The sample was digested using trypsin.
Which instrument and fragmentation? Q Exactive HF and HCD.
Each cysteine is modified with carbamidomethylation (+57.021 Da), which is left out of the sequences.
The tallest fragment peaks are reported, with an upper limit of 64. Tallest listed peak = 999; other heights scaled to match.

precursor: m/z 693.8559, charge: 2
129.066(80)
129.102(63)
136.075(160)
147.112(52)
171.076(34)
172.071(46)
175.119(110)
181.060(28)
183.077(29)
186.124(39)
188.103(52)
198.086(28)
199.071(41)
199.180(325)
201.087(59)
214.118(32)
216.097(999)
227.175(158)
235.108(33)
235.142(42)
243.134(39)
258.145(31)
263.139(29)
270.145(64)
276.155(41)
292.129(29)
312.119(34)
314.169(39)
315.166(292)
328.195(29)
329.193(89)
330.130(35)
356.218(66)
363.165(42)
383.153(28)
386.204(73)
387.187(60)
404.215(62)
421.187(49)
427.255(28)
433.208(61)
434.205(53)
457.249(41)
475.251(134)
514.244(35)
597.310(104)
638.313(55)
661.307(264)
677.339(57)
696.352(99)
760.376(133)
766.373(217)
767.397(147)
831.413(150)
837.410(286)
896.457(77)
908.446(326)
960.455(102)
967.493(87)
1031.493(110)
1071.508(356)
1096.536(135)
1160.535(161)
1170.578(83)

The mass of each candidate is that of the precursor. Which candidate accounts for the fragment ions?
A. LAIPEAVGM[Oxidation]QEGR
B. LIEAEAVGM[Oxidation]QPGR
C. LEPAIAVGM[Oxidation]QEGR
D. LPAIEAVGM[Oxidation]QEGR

It's B: LIEAEAVGM[Oxidation]QPGR. Ion matches (b and y): 1 for A, 12 for B, 2 for C and 1 for D.

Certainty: 99%
What each peak is:
175.119,y1
329.193,y3
457.249,y4
661.307,y6
760.376,y7
831.413,y8
960.455,y9
1031.493,y10
1160.535,y11
227.175,b2
356.218,b3
427.255,b4
597.310,y6-CH4SO
896.457,y9-CH4SO
967.493,y10-CH4SO
1096.536,y11-CH4SO
199.180,a2
312.119,EAE-H2O internal
314.169,IEA internal
330.130,EAE internal